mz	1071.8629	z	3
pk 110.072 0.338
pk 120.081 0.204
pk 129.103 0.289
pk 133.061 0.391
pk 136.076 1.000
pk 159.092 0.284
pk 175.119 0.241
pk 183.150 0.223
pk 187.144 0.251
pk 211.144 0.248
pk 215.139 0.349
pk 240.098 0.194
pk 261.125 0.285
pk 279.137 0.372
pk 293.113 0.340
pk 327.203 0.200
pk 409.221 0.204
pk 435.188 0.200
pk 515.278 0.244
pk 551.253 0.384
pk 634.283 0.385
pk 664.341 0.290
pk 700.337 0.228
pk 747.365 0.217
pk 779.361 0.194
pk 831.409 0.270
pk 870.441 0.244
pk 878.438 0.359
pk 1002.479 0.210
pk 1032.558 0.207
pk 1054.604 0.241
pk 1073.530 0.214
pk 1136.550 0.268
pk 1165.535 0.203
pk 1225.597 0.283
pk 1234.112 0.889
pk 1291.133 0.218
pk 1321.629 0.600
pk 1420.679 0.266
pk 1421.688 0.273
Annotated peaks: 110.072 -> imm(H) | 136.076 -> imm(Y) | 159.092 -> imm(W) | 175.119 -> y1 | 183.150 -> int(LP-CO) | 211.144 -> int(LP) | 293.113 -> int(YE) | 409.221 -> y3 | 435.188 -> b4 | 634.283 -> b6 | 700.337 -> y5 | 747.365 -> b7 | 870.441 -> y7 | 1136.550 -> y9 | 1225.597 -> y21-NH3^2 | 1234.112 -> y21^2 | 1321.629 -> y11 | 1420.679 -> y12 | 1421.688 -> y12 isotope
Sequences that fit:
  AAYEQALPLLSEYGTWVGQHEGLYQAYR (very likely)
Modifications: none
Formula: C148H213N37O44
Theoretical neutral mass: 3212.5567 Da
Bond coverage: 10 of 27

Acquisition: Protease for the digest: trypsin. Spectra from Q Exactive, fragmentation method HCD.